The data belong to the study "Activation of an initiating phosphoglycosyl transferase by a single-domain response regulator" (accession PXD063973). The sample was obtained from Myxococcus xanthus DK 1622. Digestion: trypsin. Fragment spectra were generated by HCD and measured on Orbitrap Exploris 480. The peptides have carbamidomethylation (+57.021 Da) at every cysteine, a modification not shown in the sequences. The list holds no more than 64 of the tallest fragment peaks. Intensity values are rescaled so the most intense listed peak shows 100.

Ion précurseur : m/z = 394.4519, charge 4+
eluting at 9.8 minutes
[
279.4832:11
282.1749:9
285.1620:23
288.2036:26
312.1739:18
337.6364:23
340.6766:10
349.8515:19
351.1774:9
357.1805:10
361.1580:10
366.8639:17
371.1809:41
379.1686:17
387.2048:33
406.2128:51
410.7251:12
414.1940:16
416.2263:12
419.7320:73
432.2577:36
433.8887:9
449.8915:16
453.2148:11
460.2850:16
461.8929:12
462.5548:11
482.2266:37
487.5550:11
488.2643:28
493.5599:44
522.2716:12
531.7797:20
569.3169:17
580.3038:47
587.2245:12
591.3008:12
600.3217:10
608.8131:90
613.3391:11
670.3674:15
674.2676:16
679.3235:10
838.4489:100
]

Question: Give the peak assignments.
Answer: 285.1620 y5^2+, 387.2048 y11^3+, 406.2128 y12^3+, 410.7251 y8-18^2+, 419.7320 y8^2+, 432.2577 y4, 449.8915 y13^3+, 453.2148 b9^2+, 488.2643 y9^2+, 531.7797 y10^2+, 569.3169 y5, 580.3038 y11^2+, 608.8131 y12^2+, 670.3674 y6, 838.4489 y8

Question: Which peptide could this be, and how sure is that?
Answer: INMGPSHPATHGTVR
Conf.: 0.99